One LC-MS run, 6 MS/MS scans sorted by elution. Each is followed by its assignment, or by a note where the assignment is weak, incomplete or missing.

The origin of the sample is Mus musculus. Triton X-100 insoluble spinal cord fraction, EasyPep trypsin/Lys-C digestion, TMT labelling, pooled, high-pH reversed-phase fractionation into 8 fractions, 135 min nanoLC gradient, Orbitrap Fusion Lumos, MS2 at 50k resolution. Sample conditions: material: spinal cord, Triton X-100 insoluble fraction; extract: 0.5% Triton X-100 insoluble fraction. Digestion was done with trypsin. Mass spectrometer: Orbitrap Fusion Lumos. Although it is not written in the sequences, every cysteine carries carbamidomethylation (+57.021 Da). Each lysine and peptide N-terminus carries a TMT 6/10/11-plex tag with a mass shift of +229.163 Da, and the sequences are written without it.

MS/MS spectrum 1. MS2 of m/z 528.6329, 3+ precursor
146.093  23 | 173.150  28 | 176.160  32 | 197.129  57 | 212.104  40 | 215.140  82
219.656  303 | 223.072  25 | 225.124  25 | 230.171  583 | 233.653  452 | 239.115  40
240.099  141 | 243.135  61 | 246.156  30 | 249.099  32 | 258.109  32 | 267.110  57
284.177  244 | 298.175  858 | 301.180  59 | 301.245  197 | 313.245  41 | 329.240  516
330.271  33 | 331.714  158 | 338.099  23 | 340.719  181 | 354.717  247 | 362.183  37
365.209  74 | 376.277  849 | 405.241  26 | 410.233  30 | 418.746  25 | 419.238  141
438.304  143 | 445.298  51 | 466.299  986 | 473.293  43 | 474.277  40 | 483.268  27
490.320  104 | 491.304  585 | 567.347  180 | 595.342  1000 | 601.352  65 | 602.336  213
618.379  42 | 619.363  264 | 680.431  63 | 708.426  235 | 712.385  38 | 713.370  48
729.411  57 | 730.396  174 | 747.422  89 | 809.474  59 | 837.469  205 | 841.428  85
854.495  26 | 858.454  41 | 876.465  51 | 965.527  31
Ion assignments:
internal EL-CO: 215.140
internal EL-H2O: 225.124
whole tag: 230.171
b2++: 233.653
internal HE-CO: 239.115
internal EQ-H2O: 240.099
internal EL: 243.135
y2++: 246.156
internal HE-H2O: 249.099
internal EQ: 258.109
internal HE: 267.110
b3++: 298.175
a1: 301.245
b1: 329.240
b4++: 354.717
y1: 376.277
b5-H2O++: 410.233
b5++: 419.238
a2: 438.304
b2: 466.299
y2-H2O: 473.293
y2-NH3: 474.277
b6++: 483.268
y2: 491.304
a3: 567.347
b3: 595.342
y3-H2O: 601.352
y3-NH3: 602.336
y3: 619.363
a4: 680.431
b4: 708.426
y4-H2O: 729.411
y4-NH3: 730.396
y4: 747.422
a5: 809.474
b5: 837.469
y5-H2O: 858.454
y5: 876.465
b6: 965.527
ID: VHELEQQN(deam)K
Confidence: near certain
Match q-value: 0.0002 | Organism: Mus musculus

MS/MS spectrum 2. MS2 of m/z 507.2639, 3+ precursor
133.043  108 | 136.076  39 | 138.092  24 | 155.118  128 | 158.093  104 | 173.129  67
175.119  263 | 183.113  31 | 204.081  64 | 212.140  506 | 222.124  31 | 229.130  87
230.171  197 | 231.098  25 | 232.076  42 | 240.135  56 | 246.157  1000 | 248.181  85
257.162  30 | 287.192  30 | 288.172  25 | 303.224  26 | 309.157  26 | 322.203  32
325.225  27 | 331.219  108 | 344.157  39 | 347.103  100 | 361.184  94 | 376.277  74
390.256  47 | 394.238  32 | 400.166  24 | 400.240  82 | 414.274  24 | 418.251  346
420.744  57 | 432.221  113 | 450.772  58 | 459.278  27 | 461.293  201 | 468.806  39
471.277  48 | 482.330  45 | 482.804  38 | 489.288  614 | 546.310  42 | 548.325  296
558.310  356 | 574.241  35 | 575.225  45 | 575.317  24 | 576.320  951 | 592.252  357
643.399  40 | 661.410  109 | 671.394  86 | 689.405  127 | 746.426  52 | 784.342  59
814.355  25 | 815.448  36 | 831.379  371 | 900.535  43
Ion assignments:
immonium C(cam): 133.043
internal S(-h2o)L-CO: 155.118
y1-NH3: 158.093
y1: 175.119
internal S(-h2o)L: 183.113
internal CA-CO: 204.081
internal IGS(-h2o)-H2O: 222.124
y2-NH3: 229.130
whole tag: 230.171
internal CA: 232.076
internal IGS(-h2o): 240.135
y2: 246.157
a1: 303.224
b1: 331.219
y3-NH3: 344.157
internal CAD: 347.103
y3: 361.184
a2: 390.256
internal GS(-h2o)LC: 400.166
b2-H2O: 400.240
b2: 418.251
y4: 432.221
a3: 461.293
b3-H2O: 471.277
b3: 489.288
a4: 548.325
b4-H2O: 558.310
y5-H2O: 574.241
y5-NH3: 575.225
b4: 576.320
y5: 592.252
a5: 661.410
b5-H2O: 671.394
b5: 689.405
b6: 746.426
y8-NH3: 814.355
b7: 815.448
y8: 831.379
ID: TSASIGS(-h2o)LCADAR
Confidence: very likely
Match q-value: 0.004 | Organism: Mus musculus

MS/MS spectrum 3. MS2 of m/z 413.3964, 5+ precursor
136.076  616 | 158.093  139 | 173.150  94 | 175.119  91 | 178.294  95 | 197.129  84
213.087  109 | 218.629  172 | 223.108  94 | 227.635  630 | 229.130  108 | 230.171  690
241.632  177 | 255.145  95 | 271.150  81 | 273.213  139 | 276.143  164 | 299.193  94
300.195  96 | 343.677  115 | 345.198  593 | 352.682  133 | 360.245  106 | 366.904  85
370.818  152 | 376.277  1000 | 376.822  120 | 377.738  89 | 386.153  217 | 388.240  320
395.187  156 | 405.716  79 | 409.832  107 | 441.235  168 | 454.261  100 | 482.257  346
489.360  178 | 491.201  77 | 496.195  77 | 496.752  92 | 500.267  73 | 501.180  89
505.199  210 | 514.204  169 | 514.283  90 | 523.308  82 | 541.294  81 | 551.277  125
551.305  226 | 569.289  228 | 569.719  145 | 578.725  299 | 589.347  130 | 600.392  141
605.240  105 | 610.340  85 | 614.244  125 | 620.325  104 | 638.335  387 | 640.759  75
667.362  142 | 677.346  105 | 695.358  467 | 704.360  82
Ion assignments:
immonium Y: 136.076
whole tag: 230.171
b2++: 241.632
b3-H2O++: 276.143
b1: 345.198
y1: 376.277
y6++: 454.261
b2: 482.257
y2: 489.360
b6-H2O++: 505.199
b6++: 514.204
a3: 541.294
b3-H2O: 551.277
b3: 569.289
b7-H2O++: 569.719
b7++: 578.725
y3-H2O: 600.392
b8-H2O++: 605.240
b8++: 614.244
b9-H2O++: 640.759
ID: DHSYQEEAAM(ox)ELK with a calcium ion in place of two protons (+37.947 Da); the site is not settled
Confidence: very likely
Organism: Mus musculus

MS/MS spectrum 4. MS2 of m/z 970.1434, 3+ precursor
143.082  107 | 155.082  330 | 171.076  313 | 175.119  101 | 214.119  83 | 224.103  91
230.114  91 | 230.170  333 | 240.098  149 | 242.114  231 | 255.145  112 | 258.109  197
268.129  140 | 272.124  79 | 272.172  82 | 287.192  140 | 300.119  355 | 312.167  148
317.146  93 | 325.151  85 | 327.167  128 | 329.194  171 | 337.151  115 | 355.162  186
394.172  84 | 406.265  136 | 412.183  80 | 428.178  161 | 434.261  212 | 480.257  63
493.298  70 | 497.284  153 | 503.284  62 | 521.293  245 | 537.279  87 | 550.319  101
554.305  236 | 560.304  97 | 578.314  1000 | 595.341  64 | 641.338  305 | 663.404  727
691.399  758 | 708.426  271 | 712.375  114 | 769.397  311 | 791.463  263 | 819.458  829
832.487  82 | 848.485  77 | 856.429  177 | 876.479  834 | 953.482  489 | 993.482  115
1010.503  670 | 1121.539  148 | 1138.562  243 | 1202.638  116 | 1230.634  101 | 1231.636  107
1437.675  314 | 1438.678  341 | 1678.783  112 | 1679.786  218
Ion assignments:
internal P(ox)G-CO: 143.082
internal GP: 155.082
internal P(ox)G: 171.076
y1: 175.119
internal GSP-H2O: 224.103
internal EQ-CO: 230.114
whole tag: 230.170
internal EQ-H2O: 240.098
internal GSP: 242.114
y2-NH3: 255.145
internal EQ: 258.109
internal GPP(ox): 268.129
y2: 272.172
b1: 287.192
internal P(ox)GE: 300.119
y3-NH3: 312.167
internal GPP(ox)G: 325.151
y3: 329.194
internal PP(ox)GS: 355.162
a2: 406.265
internal EQGP: 412.183
internal P(ox)GEQ: 428.178
b2: 434.261
y5-NH3: 480.257
a3: 493.298
y5: 497.284
b3-H2O: 503.284
b3: 521.293
y6-NH3: 537.279
a4: 550.319
y6: 554.305
b4-H2O: 560.304
b4: 578.314
y7: 641.338
a5: 663.404
b5: 691.399
y8: 712.375
y9: 769.397
a6: 791.463
b6: 819.458
a7: 848.485
y10: 856.429
b7: 876.479
y11: 953.482
y12-NH3: 993.482
y12: 1010.503
y13-NH3: 1121.539
y13: 1138.562
a11: 1202.638
b11: 1230.634
b11 isotope: 1231.636
y16: 1437.675
y16 isotope: 1438.678
y19: 1678.783
y19 isotope: 1679.786
ID: GFSGLQGPP(ox)GSPGSP(ox)GEQGPSGASGPAGPR
Confidence: toss-up
Next best: GFSGLQGPP(ox)GSP(ox)GSPGEQGPSGASGPAGPR - long shot
Localization is not certain.

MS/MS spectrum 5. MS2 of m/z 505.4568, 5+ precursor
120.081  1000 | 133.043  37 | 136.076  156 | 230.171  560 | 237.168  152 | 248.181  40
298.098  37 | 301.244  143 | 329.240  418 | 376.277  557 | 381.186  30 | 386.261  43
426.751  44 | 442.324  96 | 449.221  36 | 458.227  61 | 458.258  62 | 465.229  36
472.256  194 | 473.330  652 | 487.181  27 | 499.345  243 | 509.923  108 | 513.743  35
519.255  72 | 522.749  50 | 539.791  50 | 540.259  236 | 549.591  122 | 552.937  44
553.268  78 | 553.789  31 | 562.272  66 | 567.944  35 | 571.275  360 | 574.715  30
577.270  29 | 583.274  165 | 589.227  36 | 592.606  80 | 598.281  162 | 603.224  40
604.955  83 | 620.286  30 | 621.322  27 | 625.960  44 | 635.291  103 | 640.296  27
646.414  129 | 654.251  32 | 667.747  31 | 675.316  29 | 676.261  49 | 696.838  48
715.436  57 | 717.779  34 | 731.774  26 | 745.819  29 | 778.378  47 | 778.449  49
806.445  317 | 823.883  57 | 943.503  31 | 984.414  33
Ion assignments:
immonium F: 120.081
immonium C(cam): 133.043
immonium Y: 136.076
whole tag: 230.171
y2++: 237.168
internal CH: 298.098
a1: 301.244
b1: 329.240
y1: 376.277
b2: 442.324
b6++: 472.256
y2: 473.330
b3: 499.345
y6-H2O++: 513.743
y6++: 522.749
b7++: 553.789
y7-H2O++: 562.272
y7++: 571.275
b4: 646.414
a5: 778.449
b5: 806.445
b11++: 823.883
b6: 943.503
ID: VLGFCHYYLPEEQFPK, carrying a calcium ion in place of two protons (+37.947 Da) at an undetermined site
Confidence: very likely
Organism: Mus musculus

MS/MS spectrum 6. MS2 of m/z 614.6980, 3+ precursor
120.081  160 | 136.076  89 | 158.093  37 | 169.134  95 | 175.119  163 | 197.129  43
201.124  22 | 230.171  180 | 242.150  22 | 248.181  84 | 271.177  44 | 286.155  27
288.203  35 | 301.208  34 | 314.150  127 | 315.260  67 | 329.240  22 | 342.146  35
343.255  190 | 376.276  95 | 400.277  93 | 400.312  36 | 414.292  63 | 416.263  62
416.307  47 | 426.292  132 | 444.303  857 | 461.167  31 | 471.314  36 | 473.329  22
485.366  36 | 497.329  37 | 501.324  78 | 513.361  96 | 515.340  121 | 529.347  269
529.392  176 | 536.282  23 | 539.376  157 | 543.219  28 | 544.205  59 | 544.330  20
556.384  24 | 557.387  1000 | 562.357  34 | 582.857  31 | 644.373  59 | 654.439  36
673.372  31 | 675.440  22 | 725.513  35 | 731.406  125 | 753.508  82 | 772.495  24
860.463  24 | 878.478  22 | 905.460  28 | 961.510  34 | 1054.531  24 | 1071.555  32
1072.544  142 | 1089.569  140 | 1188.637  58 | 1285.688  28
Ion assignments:
immonium F: 120.081
y1-NH3: 158.093
internal PV-CO: 169.134
y1: 175.119
internal PV: 197.129
whole tag: 230.171
internal LQ: 242.150
y2-NH3: 271.177
y2: 288.203
a1: 315.260
b1: 343.255
y3: 416.263
a2: 416.307
b2-H2O: 426.292
b2: 444.303
y4: 529.347
a3: 529.392
y9-H2O++: 536.282
b3-H2O: 539.376
b3: 557.387
b4: 654.439
a5: 725.513
b5: 753.508
y7: 860.463
y8: 961.510
y9-H2O: 1071.555
y9-NH3: 1072.544
y9: 1089.569
y10: 1188.637
y11: 1285.688
ID: ITIPVQTFSN(-nh3)LQIR
Confidence: likely
Next best: ITIPVQ(-nh3)TFSNLQIR - long shot
Localization is not certain.